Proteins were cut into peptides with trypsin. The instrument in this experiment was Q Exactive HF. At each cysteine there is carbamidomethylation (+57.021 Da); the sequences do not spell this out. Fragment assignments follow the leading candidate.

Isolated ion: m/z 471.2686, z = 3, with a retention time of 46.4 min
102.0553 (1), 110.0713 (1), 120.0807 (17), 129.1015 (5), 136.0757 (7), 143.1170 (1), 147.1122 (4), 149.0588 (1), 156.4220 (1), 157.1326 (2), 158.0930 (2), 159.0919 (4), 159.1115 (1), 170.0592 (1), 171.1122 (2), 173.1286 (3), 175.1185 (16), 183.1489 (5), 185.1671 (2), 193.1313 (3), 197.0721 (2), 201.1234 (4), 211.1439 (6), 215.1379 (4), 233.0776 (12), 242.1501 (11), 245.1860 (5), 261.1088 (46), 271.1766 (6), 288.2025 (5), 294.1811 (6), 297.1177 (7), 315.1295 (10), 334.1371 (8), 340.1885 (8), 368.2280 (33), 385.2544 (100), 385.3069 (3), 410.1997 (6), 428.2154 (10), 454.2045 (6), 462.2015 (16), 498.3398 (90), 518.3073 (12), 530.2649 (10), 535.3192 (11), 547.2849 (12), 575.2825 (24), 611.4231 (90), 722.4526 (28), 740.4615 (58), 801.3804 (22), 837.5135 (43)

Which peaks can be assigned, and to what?
102.0553 immonium E | 120.0807 immonium F | 158.0930 y(1)-17 | 175.1185 y(1) | 183.1489 LP-28 internal | 193.1313 y(3)^2+ | 211.1439 LP internal | 242.1501 b(2) | 271.1766 a(3) | 288.2025 y(2) | 297.1177 QGE-18 internal | 315.1295 QGE internal | 334.1371 GEF internal | 340.1885 PEI internal | 368.2280 y(3)-17 | 385.2544 y(3) | 410.1997 b(4)-18 | 428.2154 b(4) | 498.3398 y(4) | 547.2849 a(5) | 575.2825 b(5) | 611.4231 y(5) | 722.4526 y(6)-18 | 740.4615 y(6) | 801.3804 b(7) | 837.5135 y(7)

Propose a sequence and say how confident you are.
1. IQGEFPEILPIR (prob. 99%)

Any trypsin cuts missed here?
None present.

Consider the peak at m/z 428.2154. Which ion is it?
The ion at m/z 428.2154 is b(4), corresponding to the first 4 residues (IQGE), charge 1+.